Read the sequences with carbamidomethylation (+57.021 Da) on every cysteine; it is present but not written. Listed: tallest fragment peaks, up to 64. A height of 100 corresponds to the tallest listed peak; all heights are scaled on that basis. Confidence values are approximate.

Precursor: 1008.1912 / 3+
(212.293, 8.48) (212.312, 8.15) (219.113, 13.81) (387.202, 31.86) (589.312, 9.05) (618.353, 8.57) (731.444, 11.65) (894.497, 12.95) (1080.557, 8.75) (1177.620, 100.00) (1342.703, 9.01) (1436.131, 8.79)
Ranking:
1) FAVSVLAAAKGEPTPEGGYPGEYITTLAGR 60%
Peaks accounted for: 618.353 is y(6); 731.444 is y(7); 894.497 is y(8); 1080.557 is y(10); 1177.620 is y(11); 589.312 is y(11)²⁺; 219.113 is b(2); 387.202 is b(4)-H2O

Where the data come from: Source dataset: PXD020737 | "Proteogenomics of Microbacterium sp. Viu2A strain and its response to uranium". The sample material stems from Microbacterium sp. Recorded for this sample: strain: Viu2A. The proteins underwent trypsin digestion. The mass spectrometer was Q Exactive HF.